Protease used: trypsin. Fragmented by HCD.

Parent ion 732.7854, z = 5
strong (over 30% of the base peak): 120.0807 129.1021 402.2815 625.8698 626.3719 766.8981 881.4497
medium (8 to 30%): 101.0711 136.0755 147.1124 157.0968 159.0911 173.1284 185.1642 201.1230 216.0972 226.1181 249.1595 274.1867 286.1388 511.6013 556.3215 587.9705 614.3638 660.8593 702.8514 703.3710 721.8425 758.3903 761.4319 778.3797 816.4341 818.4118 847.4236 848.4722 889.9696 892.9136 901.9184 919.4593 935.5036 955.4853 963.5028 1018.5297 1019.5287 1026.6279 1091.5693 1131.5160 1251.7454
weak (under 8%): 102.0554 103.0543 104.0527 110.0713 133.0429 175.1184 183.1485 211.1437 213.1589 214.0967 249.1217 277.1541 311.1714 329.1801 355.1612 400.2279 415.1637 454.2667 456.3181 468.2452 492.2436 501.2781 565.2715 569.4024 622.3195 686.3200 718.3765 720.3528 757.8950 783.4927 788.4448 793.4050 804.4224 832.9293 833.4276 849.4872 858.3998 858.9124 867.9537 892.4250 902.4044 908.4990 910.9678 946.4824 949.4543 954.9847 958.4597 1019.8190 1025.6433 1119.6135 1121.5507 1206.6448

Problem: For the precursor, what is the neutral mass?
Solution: 3658.891 Da [(m/z − 1.00728) × 5].

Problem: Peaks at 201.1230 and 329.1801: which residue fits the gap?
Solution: Subtraction gives 128.0571, which matches the residue mass of glutamine (Q) (128.0586).

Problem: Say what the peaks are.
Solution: 147.1124 = y1 +K, 402.2815 = y3 +VR, 614.3638 = y5 +PD, 454.2667 = y7 2+ +RH, 660.8593 = y11 2+, 718.3765 = y12 2+ +D, 766.8981 = y13 2+ +P, 511.6013 = y13 3+, 816.4341 = y14 2+ +V, 889.9696 = y15 2+ +F, 963.5028 = y16 2+ +F, 804.4224 = y20 3+, 201.1230 = b2 +LS, 329.1801 = b3 +Q, 492.2436 = b4 +Y, 720.3528 = b6 +LD, 1121.5507 = b10, 867.9537 = b15 2+, 129.1021 = y1-H2O, 757.8950 = y13-H2O 2+, 758.3903 = y13-NH3 2+, 881.4497 = y15-NH3 2+, 954.9847 = y16-NH3 2+, 1018.5297 = y17-H2O 2+, 311.1714 = b3-H2O, 173.1284 = a2, 101.0711 = Imm-Q, 110.0713 = Imm-H, 120.0807 = Imm-F, 136.0755 = Imm-Y, 955.4853 = y16-NH3 2+ isotope

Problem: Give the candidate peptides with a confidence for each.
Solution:
- LSQYLDSSQVKPLFQFFVPDALNDRHPDVRK (confidence 99%)

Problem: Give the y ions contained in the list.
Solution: y1, y3, y5, y7, y11, y12, y13, y14, y15, y16 and y20.